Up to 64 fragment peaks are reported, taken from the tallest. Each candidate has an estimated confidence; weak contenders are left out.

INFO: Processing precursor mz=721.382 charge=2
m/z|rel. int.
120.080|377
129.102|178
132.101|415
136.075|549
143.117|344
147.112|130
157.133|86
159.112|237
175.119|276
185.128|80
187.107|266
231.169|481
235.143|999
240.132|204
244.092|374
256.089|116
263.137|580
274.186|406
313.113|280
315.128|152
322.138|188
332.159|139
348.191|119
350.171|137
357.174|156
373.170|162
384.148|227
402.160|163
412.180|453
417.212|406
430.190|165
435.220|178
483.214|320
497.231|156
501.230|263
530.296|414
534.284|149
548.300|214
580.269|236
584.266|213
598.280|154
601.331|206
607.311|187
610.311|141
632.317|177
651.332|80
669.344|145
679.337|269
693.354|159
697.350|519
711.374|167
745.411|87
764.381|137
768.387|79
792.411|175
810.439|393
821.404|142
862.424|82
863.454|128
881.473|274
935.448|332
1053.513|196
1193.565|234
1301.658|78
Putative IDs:
1. YVSYALLAGDASVL (confident, 99%)
Molecular formula: C67H104N14O21
Matched intensity: 46%
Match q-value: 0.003
Specificity: one end was not made by the enzyme
Annotated peaks:
y1 132.101
y2 231.169
y7 632.317
y8 745.411
b2 263.137
b3 350.171
b5 584.266
b6 697.350
b7 810.439
b8 881.473
b10 1053.513
b3-H2O 332.159
b6-H2O 679.337
b8-H2O 863.454
b12-H2O 1193.565
a2 235.143
internal AGD 244.092
internal AGDA 315.128
internal SYA 322.138
internal YAL 348.191
internal LAGD 357.174
internal DASV 373.170
internal SYAL 435.220
Y immonium 136.075

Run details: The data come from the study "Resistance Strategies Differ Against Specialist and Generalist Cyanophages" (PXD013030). The sample: organism: Synechococcus; treatment: cyanophage infection. The sample was digested using trypsin. The instrument in this experiment was Q Exactive; ions were fragmented by HCD.